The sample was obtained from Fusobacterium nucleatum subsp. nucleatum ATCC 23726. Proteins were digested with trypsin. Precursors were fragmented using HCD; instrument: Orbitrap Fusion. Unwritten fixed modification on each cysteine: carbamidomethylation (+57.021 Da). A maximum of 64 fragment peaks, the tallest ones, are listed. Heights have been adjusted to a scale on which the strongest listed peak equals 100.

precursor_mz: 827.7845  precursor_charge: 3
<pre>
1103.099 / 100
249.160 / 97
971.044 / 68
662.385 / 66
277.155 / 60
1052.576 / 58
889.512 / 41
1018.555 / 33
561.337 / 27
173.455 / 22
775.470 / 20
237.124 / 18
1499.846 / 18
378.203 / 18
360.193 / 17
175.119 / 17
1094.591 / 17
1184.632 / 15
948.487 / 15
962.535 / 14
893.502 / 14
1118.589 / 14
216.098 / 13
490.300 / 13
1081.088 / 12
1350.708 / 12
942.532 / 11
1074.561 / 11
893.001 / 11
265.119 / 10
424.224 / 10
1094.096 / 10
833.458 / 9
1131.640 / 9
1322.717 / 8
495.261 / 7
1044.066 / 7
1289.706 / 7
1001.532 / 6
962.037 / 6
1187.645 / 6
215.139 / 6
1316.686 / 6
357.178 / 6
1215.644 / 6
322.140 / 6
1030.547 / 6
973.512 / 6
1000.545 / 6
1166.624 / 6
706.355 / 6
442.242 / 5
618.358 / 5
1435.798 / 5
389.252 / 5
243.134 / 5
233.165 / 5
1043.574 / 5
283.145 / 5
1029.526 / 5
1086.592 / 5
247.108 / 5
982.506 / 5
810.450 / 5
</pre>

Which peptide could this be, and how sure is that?
* LYTYGVERPLSAIENLTATTLR (confidence 0.99)

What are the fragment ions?
175.119 [y1], 215.139 [internal LT], 237.124 [internal YT-CO], 243.134 [internal IE], 247.108 [internal YT-H2O], 249.160 [a2], 265.119 [internal YT], 277.155 [b2], 322.140 [internal TYG], 357.178 [internal IEN], 360.193 [b3-H2O], 378.203 [b3], 389.252 [y3], 442.242 [internal GVER], 490.300 [y4], 561.337 [y5], 662.385 [y6], 775.470 [y7], 889.512 [y8], 893.001 [y16(2+)], 893.502 [y16(2+) iso1], 942.532 [y17(2+)], 962.037 [y18-H2O(2+)], 962.535 [y18-NH3(2+)], 971.044 [y18(2+)], 982.506 [b8], 1000.545 [y9-H2O], 1001.532 [y9-NH3], 1018.555 [y9], 1043.574 [y19-H2O(2+)], 1044.066 [y19-NH3(2+)], 1052.576 [y19(2+)], 1094.096 [y20-H2O(2+)], 1094.591 [y20-NH3(2+)], 1103.099 [y20(2+)], 1131.640 [y10], 1184.632 [y21(2+)], 1289.706 [y12], 1322.717 [a12], 1350.708 [b12], 1499.846 [y14]

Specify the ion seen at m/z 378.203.
The m/z 378.203 peak is b3, meaning the first 3 residues (LYT), charge 1+.

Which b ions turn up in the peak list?
b2, b3, b8 and b12.

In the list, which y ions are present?
y1, y3, y4, y5, y6, y7, y8, y9, y10, y12, y14, y16, y17, y18, y19, y20 and y21.